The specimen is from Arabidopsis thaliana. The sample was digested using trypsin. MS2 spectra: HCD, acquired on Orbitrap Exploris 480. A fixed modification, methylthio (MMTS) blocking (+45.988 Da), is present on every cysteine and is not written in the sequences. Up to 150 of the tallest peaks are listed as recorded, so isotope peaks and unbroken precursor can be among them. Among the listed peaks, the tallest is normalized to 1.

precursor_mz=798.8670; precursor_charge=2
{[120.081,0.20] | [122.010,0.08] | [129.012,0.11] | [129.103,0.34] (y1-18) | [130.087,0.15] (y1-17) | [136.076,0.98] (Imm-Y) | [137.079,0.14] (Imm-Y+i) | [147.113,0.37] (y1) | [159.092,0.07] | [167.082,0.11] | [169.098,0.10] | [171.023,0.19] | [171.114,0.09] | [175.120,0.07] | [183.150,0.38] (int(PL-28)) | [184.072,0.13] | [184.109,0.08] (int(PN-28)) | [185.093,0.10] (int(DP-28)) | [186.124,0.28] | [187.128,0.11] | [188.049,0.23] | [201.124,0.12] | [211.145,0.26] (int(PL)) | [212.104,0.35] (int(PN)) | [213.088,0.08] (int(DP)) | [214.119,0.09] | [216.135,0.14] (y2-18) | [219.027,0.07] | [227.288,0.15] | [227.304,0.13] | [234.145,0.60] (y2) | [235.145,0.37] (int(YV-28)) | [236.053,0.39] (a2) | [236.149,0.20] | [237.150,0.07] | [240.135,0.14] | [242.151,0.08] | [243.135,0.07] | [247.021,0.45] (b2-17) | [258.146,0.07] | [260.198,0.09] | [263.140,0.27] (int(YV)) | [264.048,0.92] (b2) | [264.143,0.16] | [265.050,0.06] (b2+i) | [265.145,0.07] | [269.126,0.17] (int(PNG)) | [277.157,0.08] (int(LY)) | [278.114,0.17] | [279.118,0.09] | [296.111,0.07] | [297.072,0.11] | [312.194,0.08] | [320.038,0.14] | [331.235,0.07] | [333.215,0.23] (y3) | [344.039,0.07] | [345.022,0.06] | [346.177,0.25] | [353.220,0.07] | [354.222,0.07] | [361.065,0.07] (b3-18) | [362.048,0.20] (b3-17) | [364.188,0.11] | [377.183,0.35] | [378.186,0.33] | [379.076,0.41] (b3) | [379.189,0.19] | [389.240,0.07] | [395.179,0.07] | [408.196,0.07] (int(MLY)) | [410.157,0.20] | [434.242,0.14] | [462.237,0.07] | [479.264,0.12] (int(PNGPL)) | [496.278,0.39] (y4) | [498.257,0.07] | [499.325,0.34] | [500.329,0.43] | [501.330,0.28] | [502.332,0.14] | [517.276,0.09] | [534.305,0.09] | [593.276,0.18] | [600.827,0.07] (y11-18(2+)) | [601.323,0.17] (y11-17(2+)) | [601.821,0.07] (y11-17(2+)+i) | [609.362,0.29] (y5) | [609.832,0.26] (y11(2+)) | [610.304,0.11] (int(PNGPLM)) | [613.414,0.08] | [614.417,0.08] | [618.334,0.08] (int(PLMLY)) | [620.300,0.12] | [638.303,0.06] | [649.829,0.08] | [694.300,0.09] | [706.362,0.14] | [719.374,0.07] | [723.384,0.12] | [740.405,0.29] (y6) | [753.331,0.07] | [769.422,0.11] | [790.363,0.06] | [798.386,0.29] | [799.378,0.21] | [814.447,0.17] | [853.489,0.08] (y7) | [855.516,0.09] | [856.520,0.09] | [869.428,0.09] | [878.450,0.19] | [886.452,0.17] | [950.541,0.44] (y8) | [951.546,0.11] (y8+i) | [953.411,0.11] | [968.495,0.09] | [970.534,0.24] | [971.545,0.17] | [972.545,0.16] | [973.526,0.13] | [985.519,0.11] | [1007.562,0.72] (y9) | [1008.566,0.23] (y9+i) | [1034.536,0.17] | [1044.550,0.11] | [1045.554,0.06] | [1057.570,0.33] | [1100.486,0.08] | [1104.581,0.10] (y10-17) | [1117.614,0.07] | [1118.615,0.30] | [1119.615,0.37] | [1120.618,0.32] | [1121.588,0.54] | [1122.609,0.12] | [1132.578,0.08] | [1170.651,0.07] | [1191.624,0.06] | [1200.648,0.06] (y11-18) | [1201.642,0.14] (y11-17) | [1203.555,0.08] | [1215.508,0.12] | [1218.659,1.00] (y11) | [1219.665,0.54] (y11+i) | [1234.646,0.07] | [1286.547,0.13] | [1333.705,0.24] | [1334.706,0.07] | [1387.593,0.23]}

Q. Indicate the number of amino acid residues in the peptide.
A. Peptide length = 14 residues.

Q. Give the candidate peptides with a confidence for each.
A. NCDPNGPLMLYVSK, 99%